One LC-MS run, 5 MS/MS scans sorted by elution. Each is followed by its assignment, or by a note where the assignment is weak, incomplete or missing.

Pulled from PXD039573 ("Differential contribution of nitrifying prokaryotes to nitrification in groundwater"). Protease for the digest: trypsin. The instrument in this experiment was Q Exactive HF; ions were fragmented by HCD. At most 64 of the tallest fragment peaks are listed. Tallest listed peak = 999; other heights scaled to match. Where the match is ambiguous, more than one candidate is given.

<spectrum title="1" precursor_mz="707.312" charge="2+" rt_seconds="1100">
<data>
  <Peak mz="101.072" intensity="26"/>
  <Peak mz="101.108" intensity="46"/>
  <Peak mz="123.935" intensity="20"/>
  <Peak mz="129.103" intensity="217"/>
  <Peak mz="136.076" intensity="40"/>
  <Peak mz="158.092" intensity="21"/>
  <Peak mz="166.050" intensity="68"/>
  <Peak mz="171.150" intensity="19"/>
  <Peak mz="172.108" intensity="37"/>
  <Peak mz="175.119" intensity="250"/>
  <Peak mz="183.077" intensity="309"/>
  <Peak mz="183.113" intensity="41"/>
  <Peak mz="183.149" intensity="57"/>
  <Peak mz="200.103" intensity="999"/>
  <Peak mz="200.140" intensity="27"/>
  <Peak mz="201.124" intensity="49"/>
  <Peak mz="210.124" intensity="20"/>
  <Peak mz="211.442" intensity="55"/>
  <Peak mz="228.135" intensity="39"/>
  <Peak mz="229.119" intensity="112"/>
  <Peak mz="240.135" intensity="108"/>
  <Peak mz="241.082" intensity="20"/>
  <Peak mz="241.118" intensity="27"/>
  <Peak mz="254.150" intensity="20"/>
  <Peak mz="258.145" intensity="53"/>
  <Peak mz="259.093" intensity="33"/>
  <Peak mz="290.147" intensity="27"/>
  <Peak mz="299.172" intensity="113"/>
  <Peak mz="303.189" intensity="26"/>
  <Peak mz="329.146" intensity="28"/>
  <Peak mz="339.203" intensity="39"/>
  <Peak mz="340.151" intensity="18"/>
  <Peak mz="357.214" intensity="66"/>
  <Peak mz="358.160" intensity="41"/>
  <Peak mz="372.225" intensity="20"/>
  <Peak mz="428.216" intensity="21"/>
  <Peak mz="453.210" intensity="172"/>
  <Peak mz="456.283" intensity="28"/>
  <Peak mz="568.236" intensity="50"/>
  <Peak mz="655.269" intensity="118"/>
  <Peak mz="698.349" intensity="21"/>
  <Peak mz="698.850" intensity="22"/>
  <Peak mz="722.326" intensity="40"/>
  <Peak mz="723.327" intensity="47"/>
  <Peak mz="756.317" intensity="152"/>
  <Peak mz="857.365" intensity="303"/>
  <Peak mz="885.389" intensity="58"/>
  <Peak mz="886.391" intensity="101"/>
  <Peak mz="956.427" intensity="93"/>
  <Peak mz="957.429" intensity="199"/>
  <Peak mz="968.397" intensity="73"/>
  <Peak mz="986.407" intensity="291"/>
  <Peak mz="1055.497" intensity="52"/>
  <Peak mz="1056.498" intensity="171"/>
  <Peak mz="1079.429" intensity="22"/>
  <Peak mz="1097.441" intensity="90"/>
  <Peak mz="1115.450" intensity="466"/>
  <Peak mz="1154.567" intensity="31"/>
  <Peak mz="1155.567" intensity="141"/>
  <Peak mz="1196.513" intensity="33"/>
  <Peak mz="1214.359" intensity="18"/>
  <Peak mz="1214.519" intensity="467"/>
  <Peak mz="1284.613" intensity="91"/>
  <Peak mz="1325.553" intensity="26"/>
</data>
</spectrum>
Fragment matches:
b2 200.103
y10 1214.519
y9 1115.450
b2-NH3 183.077
y7 857.365
y8 986.407
y1 175.119
y3 453.210
y6 756.317
y5 655.269
b3 299.172
int. VE 229.119
y9-H2O 1097.441
y8-H2O 968.397
y4 568.236
int. VE-CO 201.124
int. VEE 358.160
imm(Y) 136.076
int. QV 228.135
a2 172.108
y10-H2O 1196.513
int. EE 259.093
int. QV-CO 200.140
y2 290.147
imm(Q) 101.072
y11-NH3 1325.553
b4 428.216
y1-NH3 158.092
int. EE-H2O 241.082
int. VEE-H2O 340.151
Candidates, best first: {"AQVEETTSDYDR": "99%"}
Measured neutral mass: 1412.609 Da

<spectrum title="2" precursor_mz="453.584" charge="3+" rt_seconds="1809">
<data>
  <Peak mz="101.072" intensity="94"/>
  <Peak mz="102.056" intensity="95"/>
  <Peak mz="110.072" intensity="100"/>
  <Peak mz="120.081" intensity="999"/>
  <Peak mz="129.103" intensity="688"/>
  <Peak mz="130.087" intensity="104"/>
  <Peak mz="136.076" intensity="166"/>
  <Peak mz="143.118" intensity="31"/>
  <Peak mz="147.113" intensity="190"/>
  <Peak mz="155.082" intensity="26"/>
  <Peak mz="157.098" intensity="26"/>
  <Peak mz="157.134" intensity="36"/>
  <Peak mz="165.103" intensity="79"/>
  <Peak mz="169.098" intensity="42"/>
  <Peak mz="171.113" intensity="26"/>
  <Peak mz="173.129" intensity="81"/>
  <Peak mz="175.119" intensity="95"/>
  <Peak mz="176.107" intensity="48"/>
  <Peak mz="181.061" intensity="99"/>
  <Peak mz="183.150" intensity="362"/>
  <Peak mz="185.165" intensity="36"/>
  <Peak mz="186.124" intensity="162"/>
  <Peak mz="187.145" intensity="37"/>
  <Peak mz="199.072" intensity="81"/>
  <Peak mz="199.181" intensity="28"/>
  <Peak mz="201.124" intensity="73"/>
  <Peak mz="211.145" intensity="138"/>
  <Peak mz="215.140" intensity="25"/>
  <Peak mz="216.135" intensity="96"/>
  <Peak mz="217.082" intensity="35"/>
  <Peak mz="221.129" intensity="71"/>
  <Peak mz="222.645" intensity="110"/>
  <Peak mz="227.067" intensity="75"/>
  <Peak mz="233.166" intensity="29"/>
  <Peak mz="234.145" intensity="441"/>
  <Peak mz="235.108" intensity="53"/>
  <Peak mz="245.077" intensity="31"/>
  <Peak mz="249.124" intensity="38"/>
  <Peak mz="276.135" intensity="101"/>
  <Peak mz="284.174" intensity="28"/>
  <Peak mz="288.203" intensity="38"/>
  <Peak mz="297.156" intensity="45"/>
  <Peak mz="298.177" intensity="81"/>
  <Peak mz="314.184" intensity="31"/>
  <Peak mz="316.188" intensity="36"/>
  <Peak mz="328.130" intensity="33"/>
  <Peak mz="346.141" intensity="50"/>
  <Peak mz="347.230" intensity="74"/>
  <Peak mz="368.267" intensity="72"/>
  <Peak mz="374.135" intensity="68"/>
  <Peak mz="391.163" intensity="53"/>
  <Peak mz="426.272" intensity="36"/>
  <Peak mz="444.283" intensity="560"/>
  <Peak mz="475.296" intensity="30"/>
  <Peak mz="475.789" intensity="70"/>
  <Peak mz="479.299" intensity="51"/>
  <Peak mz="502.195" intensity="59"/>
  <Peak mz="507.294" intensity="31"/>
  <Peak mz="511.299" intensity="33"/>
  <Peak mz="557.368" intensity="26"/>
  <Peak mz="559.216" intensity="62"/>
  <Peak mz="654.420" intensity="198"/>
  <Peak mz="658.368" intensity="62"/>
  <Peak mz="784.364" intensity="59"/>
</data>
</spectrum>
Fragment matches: none
Candidates, best first: none found
Measured neutral mass: 1357.730 Da

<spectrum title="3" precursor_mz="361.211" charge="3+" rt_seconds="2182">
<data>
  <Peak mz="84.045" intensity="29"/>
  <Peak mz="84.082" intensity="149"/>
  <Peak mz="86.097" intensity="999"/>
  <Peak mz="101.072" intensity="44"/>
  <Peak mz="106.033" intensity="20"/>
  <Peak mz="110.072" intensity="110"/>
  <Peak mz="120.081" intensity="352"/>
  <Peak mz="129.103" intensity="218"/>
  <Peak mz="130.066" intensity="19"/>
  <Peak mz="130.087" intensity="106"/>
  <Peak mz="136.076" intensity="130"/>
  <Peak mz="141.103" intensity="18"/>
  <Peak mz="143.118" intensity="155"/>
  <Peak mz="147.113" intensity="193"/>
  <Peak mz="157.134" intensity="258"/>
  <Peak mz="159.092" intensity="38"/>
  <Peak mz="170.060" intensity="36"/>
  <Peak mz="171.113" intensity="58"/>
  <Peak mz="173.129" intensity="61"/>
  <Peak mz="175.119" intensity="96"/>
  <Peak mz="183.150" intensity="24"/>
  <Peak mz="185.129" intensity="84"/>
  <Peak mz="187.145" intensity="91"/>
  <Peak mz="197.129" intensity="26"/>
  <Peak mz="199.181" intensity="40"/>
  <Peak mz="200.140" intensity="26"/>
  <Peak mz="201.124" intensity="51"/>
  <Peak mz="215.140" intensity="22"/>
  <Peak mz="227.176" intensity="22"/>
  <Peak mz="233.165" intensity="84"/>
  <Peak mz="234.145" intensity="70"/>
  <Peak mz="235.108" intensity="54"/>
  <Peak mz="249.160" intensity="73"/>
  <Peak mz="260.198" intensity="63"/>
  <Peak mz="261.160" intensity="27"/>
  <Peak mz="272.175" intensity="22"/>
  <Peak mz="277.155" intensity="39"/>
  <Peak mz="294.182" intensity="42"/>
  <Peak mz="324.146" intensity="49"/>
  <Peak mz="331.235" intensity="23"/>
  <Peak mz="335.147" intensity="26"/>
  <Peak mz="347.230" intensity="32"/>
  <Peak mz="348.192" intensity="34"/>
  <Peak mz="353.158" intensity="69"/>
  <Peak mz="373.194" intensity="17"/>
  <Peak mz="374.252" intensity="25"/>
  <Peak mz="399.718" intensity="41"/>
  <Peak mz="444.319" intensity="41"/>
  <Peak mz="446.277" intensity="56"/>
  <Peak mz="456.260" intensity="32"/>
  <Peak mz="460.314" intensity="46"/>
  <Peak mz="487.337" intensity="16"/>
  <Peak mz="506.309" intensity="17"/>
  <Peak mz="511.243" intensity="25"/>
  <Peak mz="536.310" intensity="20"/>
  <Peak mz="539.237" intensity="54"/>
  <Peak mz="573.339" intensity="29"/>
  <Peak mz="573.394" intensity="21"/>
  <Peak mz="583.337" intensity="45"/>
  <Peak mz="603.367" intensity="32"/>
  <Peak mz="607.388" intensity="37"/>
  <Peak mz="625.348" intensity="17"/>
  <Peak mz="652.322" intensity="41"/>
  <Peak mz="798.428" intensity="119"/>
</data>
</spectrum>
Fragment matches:
imm(L/I) 86.097
int. AL-CO 157.134
y1-H2O 129.103
y1 147.113
a2 143.118
imm(K-NH3) 84.082
y6 798.428
imm(H) 110.072
y1-NH3 130.087
int. AL 185.129
int. SQH 353.158
y2 260.198
int. LS-CO 173.129
b2 171.113
y3 446.277
int. SQHW 539.237
int. LS 201.124
int. HW 324.146
y4 583.337
imm(Q) 101.072
y6++ 399.718
imm(W) 159.092
y7++ 456.260
imm(Q-NH3) 84.045
int. SQH-H2O 335.147
Candidates, best first: {"VALSQHWLK": "95%"}
Measured neutral mass: 1080.611 Da

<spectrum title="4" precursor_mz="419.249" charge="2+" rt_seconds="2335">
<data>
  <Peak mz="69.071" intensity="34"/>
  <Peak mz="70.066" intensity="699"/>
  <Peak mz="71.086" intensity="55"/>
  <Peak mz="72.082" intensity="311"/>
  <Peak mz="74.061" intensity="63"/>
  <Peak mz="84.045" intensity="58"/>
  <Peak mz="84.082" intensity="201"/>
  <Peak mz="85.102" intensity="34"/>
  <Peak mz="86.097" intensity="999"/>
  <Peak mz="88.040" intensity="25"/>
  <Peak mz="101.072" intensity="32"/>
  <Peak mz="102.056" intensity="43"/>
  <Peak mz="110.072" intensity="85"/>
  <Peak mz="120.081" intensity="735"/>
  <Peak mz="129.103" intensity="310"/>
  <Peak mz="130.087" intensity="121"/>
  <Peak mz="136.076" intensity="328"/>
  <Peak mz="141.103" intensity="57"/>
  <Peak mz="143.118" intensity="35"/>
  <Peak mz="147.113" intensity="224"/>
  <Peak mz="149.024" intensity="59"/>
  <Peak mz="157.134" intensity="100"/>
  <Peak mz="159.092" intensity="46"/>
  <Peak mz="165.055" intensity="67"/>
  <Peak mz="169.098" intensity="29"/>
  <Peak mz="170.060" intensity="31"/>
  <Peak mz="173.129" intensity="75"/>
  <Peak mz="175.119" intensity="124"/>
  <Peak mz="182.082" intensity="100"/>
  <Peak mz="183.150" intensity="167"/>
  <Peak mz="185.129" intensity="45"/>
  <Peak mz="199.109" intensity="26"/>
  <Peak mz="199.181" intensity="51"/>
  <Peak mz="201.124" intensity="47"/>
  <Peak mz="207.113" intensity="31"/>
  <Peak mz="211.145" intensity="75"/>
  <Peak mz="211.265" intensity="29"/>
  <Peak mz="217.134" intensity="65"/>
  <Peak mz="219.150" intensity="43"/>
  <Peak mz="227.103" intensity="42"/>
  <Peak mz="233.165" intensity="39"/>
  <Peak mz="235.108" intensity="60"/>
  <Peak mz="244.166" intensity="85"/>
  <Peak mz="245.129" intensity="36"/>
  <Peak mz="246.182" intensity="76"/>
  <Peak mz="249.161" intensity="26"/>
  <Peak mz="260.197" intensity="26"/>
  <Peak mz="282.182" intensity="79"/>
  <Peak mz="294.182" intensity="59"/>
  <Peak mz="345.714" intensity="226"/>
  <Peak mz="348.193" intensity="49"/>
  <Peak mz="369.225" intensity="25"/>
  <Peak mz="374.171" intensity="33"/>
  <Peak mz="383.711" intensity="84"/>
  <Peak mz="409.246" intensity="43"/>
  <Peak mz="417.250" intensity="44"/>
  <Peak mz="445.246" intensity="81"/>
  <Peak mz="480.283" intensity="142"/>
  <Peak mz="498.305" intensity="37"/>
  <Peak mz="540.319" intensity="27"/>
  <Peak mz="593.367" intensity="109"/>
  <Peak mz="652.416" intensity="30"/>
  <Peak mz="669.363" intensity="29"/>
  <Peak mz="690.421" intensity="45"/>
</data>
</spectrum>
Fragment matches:
imm(L/I) 86.097
imm(F) 120.081
imm(P) 70.066
imm(Y) 136.076
imm(V) 72.082
y1-H2O 129.103
y6++ 345.714
y1 147.113
imm(K-NH3) 84.082
int. PI-CO 183.150
y4 480.283
y1-NH3 130.087
y5 593.367
int. IA-CO 157.134
int. PIAY 445.246
int. PIA 282.182
y2 246.182
int. PI 211.145
a2 217.134
int. AY 235.108
int. IAY 348.193
y6 690.421
int. IA 185.129
y3 409.246
b2 245.129
int. AY-CO 207.113
Candidates, best first: {"FPIAYVK": "95%"}
Measured neutral mass: 836.483 Da

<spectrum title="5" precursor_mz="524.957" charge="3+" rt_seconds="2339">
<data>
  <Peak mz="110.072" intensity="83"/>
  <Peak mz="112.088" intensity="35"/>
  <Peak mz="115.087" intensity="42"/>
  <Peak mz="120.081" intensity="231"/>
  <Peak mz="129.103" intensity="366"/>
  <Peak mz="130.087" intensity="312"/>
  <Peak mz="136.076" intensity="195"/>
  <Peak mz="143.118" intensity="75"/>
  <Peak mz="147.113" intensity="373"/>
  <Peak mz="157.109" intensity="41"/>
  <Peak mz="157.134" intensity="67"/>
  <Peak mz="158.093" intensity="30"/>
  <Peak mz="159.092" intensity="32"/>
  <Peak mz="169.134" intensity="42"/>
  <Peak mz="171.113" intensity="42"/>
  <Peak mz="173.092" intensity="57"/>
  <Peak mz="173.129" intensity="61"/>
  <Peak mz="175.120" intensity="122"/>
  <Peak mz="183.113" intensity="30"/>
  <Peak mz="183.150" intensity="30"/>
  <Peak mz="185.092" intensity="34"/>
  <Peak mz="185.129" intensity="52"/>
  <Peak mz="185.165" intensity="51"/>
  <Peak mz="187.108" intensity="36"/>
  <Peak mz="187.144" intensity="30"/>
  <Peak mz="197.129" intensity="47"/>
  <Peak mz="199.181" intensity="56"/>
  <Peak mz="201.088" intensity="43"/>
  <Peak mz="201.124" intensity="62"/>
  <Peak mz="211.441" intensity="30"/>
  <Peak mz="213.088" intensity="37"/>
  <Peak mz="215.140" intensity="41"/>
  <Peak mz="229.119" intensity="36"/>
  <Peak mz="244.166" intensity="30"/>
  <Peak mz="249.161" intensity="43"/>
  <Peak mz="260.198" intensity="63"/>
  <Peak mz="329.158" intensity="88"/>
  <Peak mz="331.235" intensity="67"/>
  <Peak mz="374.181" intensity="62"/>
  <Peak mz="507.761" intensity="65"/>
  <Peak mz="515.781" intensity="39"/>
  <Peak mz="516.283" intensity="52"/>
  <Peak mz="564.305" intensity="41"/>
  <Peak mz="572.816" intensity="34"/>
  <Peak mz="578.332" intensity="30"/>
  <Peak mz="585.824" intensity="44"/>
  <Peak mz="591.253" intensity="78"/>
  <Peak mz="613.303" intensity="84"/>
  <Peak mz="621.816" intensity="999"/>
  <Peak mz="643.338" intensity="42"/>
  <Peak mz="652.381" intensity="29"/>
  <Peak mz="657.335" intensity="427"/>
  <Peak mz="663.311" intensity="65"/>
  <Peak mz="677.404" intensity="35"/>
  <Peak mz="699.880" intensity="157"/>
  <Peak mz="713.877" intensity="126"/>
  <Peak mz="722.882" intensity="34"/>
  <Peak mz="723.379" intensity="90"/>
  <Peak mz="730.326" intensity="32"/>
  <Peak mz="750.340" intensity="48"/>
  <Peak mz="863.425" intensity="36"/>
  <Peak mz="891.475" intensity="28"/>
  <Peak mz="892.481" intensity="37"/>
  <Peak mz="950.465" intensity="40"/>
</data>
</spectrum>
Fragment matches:
b11++ 621.816
b12++ 657.335
y1 147.113
y1-H2O 129.103
y1-NH3 130.087
imm(F) 120.081
y13-H2O++ 699.880
b13++ 713.877
b3 329.158
b11-NH3++ 613.303
b5 591.253
int. VA-CO 143.118
int. AI-CO 157.134
y3 331.235
b9++ 507.761
y2 260.198
b6++ 374.181
int. ID-CO 201.124
int. AI 185.129
int. PV 197.129
int. VA 171.113
int. PV-CO 169.134
b10++ 564.305
int. ID 229.119
imm(R-NH3) 112.088
b6-NH3 730.326
Candidates, best first: {"RGDFDRPVAIDALK": "98%"}
Measured neutral mass: 1571.849 Da